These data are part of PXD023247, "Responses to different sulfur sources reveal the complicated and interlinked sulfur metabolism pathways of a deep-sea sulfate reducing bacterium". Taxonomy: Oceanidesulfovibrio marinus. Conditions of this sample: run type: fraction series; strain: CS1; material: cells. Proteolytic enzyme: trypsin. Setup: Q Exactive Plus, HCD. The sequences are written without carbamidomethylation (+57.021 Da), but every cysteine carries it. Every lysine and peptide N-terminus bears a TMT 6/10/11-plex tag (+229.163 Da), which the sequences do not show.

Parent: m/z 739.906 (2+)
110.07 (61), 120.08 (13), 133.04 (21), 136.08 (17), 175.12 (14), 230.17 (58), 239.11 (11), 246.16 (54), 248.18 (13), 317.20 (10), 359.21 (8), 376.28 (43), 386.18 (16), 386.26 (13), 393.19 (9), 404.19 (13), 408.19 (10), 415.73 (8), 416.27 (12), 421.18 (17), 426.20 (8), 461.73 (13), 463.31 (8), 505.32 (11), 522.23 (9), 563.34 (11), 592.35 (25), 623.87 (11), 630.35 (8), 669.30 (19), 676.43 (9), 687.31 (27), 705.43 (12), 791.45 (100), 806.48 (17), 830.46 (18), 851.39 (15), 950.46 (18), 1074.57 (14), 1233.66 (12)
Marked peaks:
| m/z | ion |
|---|---|
| 175.12 | y1 +R |
| 246.16 | y2 +A |
| 359.21 | b1 +E |
| 1233.66 | b9 |
| 120.08 | immonium F |
| 230.17 | whole tag |
Hits:
- EFLGLTVEDAR | very likely
Modified residues: only the fixed ones
Molecular formula: C63[13C]4H108N15[15N]O21
Intensity explained: 20%
Backbone bonds with an ion: 3 of 10
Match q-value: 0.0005
Protein match: Phosphoribosylformylglycinamidine synthase subunit PurL (purL, A0ABX6NF98)
Location: 27-37
Protein's organism: Oceanidesulfovibrio marinus
Measured neutral mass: 1477.797 Da
Order not fixed by the main ion series: F2-D9
Probably mixed in: GVPM[+15.9949]ISPTATNVTISEK/3 at m/z 740.42, with y1 376.28, b2 386.26, y2 505.32, y3 592.35, b4 630.35, y4 705.43, y5 806.48, b6 830.46